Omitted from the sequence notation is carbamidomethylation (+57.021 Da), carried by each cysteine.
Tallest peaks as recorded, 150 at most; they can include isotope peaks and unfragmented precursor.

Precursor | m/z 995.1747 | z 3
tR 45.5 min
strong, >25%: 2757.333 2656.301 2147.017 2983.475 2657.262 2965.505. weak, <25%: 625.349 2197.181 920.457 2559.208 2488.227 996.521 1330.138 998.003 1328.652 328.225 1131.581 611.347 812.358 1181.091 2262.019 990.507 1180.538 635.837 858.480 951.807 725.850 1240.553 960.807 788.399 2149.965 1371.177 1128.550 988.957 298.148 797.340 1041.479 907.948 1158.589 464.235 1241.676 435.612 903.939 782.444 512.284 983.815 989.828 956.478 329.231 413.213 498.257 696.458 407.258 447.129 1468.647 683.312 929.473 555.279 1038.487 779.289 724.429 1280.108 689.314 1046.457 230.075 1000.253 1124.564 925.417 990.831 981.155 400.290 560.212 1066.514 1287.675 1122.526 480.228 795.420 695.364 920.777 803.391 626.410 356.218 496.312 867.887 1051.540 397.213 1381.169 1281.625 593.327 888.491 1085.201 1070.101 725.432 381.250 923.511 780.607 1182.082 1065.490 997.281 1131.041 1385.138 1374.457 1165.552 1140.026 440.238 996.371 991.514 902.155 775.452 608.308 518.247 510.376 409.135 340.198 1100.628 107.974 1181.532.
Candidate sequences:
1) LITPAEVIGINGAEHVESLDIEENGAHR	high
Molecular formula: C128H207N37O45 | Monoisotopic mass: 2982.5047 Da | Intensity explained: 45% | Bonds covered: 12 of 27 | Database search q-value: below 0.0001 | Source protein: Ferredoxin--NADP reductase (Fjoh_1507, A5FJT9) | Residues whose order the peaks leave open: G9-I10, N11-E14, H15-I21, E23-N24, G25-R28
Fragment annotation: 440.24 y4, 683.31 y6, 812.36 y7, 803.39 y14++, 988.96 y18++, 2147.02 y20, 2488.23 y23, 2559.21 y24, 1280.11 y24++, 2656.30 y25, 1328.65 y25++, 2757.33 y26, 328.23 b3, 496.31 b5, 625.35 b6, 724.43 b7, 725.85 y13-H2O++, 1065.49 y20-NH3++, 407.26 b4-H2O, 329.23 b3 isotope, 725.43 b7 isotope

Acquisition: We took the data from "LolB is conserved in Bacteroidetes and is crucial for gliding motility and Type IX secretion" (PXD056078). Origin (species): Flavobacterium johnsoniae. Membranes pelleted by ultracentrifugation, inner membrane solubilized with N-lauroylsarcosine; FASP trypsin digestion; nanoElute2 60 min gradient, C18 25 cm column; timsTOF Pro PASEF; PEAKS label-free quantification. Protein cleavage by trypsin. Which instrument? timsTOF Pro.